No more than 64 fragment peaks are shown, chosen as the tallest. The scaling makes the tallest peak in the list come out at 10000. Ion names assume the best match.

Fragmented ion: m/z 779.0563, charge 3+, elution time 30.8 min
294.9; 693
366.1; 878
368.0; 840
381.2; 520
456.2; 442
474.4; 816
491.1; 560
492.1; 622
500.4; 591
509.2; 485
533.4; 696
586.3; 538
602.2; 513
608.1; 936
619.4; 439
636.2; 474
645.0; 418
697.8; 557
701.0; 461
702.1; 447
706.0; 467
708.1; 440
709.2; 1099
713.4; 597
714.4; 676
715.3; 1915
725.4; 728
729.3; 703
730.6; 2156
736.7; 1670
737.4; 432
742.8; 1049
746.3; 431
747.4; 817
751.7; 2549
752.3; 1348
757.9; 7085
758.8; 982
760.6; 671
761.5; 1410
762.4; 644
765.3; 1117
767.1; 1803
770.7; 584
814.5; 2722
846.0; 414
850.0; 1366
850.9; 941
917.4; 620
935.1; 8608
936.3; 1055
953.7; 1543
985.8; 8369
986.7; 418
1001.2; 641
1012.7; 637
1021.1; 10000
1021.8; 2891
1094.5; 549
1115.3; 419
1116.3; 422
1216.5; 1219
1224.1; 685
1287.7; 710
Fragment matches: 381.2 [y3] | 509.2 [y4] | 1216.5 [y11] | 1287.7 [y12] | 701.0 [y13++] | 729.3 [y14++] | 814.5 [y16++] | 850.0 [y17++] | 935.1 [y19++] | 985.8 [y20++] | 1021.1 [y21++] | 294.9 [b2] | 366.1 [b3] | 765.3 [b8] | 917.4 [b10-H2O]
Candidate: M[Dioxidation]MATGIAGIGLATDSM[Oxidation]SAVKYAK
Probability: 60%
Alternative assignments: MM[Dioxidation]ATGIAGIGLATDSM[Oxidation]SAVKYAK [30%]

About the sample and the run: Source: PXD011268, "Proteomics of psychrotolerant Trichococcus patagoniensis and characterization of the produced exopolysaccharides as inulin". Derived from Trichococcus patagoniensis. The sample: strain: DSM 18806T; material: cells; treatment: growth at 0 °C; extract: French press lysate, in-gel tryptic digest; fraction: gel slice a. Proteolysis: trypsin. Instrument = LTQ Orbitrap; fragmentation = CID. Fragment tolerance: 0.5 m/z.